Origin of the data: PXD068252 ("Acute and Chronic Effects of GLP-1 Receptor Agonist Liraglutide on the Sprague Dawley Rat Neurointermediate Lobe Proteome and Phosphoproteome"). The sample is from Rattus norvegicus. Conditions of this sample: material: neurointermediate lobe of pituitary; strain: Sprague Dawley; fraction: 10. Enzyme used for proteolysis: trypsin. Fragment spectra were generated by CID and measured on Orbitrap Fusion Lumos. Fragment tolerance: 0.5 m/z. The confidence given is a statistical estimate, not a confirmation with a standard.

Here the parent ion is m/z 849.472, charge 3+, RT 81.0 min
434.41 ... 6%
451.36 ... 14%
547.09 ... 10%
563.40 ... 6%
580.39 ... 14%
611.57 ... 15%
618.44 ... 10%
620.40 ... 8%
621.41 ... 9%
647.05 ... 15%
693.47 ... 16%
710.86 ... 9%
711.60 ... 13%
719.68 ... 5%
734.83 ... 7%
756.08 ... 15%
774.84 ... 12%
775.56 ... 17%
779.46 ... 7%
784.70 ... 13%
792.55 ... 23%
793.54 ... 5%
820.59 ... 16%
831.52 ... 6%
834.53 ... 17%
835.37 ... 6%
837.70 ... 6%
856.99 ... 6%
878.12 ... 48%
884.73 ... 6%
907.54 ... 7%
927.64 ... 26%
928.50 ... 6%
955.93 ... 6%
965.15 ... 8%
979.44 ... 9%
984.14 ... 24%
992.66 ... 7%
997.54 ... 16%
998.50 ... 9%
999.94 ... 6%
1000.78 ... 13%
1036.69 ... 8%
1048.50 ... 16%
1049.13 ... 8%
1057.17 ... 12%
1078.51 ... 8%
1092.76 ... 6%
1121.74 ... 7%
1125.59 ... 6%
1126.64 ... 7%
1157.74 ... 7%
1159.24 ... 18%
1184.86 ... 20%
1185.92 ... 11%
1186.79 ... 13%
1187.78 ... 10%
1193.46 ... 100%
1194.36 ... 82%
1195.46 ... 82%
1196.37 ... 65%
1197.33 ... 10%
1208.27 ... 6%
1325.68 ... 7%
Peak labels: 451.36 y1, 580.39 y2, 693.47 y3, 734.83 y7^2, 756.08 b8^2, 775.56 y4-NH3 or y8-H2O^2, 779.46 b4, 784.70 y8^2, 792.55 y4, 793.54 y4 13C, 820.59 b9^2, 878.12 b10^2, 884.73 y10^2, 907.54 y5, 927.64 b11^2, 979.44 b6, 992.66 y12^2, 1036.69 y6, 1057.17 y13^2, 1078.51 b7
Ranking:
- (+304.21)-EESEAEVK(+304.21)EDVIEK(+304.21) | 0.99
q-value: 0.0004; Observed mass: 2545.394 Da; Order taken from the database: S3-E4, A5-E6